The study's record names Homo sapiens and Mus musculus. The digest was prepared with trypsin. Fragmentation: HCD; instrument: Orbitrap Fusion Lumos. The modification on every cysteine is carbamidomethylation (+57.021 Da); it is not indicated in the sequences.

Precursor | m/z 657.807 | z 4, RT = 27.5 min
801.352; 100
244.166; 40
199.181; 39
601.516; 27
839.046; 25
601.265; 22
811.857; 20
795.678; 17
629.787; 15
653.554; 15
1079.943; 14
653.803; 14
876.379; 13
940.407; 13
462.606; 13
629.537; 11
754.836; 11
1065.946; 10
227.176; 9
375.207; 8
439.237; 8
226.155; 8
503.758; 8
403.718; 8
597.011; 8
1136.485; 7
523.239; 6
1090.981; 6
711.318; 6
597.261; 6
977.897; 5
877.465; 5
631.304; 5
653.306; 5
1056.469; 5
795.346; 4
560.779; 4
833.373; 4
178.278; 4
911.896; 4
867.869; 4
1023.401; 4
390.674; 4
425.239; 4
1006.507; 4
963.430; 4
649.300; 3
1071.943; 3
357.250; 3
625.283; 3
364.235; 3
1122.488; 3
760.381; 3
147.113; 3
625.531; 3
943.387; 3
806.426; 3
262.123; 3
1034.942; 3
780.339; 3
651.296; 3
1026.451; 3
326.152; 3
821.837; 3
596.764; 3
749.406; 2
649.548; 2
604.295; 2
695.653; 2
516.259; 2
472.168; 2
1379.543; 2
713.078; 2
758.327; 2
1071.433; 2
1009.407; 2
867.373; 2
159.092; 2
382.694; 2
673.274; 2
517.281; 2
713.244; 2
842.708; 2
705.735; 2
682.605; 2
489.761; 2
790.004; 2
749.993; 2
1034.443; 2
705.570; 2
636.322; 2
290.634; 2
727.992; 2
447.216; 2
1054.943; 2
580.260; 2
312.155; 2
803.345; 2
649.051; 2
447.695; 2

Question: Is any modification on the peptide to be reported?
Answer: None.

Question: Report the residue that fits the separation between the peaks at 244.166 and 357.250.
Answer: Taking the difference yields 113.084, in agreement with leucine or isoleucine (L/I), residue mass 113.084.

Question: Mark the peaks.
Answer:
147.113  y1 +K
244.166  y2 +P
357.250  y3 +L
517.281  y4 +C
760.381  y6 +GW
516.259  y8++ +RD
631.304  y10++ +TE
711.318  y11++ +C
754.836  y12++ +S
811.857  y13++ +N
876.379  y14++ +E
911.896  y15++ +A
940.407  y16++ +G
1054.943  y18++ +ND
801.352  y20+++ +HR
601.265  y20++++
839.046  y21+++ +I
629.537  y21++++
227.176  b2 +II
364.235  b3 +H
749.406  b6 +RND
375.207  b6++
806.426  b7 +G
403.718  b7++
877.465  b8 +A
439.237  b8++
1006.507  b9 +E
503.758  b9++
560.779  b10++ +N
604.295  b11++ +S
963.430  b17++
1056.469  b18++ +W
1136.485  b19++ +C
226.155  y2-H2O
803.345  y13-NH3++
867.373  y14-H2O++
867.869  y14-NH3++
199.181  a2
653.306  parent-H2O++++
653.554  parent-NH3++++
523.239  internal-HRND
159.092  imm W
601.516  y20++++ iso1
629.787  y21++++ iso1
653.803  parent-NH3++++ iso1

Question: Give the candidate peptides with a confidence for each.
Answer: IIHRNDGAENSCTERDGWCLPK
ID confidence: confident, 99%
Also possible: none